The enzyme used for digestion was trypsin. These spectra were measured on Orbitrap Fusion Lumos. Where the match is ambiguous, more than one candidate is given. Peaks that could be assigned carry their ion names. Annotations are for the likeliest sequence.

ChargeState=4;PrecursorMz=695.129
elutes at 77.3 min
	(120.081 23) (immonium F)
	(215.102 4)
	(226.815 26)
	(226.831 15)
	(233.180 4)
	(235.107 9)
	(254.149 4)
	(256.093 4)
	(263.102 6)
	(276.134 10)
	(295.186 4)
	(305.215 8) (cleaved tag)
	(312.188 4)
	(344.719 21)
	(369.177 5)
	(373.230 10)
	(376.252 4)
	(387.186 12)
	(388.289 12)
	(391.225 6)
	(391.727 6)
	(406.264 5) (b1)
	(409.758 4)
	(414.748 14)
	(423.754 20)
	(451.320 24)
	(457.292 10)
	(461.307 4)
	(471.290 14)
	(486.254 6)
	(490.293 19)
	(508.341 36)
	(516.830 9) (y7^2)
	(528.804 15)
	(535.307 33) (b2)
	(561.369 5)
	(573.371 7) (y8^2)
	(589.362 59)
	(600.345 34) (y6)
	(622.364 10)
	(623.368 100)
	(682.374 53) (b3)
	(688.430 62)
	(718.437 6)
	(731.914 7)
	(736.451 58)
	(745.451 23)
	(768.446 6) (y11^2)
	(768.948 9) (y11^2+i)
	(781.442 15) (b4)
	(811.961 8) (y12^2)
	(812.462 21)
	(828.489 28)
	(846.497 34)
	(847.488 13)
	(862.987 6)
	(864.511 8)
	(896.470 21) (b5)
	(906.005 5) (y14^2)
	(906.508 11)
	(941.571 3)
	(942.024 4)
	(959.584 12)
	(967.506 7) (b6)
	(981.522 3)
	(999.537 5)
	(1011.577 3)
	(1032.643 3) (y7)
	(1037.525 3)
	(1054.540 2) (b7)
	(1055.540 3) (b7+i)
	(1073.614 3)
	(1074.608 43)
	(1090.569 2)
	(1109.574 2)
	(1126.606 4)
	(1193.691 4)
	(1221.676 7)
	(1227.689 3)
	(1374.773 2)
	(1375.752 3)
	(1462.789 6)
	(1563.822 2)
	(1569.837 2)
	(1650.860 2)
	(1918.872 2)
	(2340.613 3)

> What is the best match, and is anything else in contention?
(tmtpro)-TEFVDASTSFNELK(tmtpro)PSALGR
Assignment confidence: 0.99

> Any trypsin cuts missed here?
No missed sites.

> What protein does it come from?
Uncharacterized protein (Bd0631, Q6MQ53), residues 32 to 51.

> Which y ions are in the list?
y6, y7, y8, y11, y12 and y14.